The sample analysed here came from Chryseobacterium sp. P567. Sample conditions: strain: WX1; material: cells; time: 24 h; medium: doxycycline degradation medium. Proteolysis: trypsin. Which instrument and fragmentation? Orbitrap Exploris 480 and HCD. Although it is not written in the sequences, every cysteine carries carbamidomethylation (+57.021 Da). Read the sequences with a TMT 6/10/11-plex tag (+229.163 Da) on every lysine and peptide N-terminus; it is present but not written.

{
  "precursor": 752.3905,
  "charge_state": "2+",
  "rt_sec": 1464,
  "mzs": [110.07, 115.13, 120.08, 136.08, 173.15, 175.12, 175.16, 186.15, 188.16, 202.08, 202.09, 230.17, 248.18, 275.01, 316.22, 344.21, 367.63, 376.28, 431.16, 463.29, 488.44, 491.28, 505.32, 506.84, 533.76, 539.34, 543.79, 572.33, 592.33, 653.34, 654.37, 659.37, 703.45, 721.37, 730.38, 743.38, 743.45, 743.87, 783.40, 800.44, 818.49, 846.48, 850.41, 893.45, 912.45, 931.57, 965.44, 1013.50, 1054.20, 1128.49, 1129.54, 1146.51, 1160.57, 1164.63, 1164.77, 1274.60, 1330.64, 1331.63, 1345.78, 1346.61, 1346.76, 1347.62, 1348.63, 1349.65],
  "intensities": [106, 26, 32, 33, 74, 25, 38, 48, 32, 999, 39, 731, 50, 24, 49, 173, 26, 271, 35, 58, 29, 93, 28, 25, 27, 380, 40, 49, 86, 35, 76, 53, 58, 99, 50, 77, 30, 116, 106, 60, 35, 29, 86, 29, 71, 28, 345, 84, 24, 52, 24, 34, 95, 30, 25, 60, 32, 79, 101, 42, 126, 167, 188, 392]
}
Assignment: NFTEEDYK, 99%
Molecular formula: C62[13C]8H104N12[15N]2O22
Monoisotopic mass: 1502.7659 Da
Precursor error: +0.4 ppm
Cleavage: one end was not made by the enzyme
Interpreted peaks: 120.08: imm F; 136.08: imm Y; 230.17: cleaved tag; 316.22: a1; 344.21: b1; 376.28: y1; 463.29: a2; 491.28: b2; 539.34: y2; 592.33: b3; 654.37: y3; 721.37: b4; 743.38: p-H2O++; 743.87: p-NH3++; 783.40: y4; 850.41: b5; 912.45: y5; 965.44: b6; 1013.50: y6; 1128.49: b7; 1160.57: y7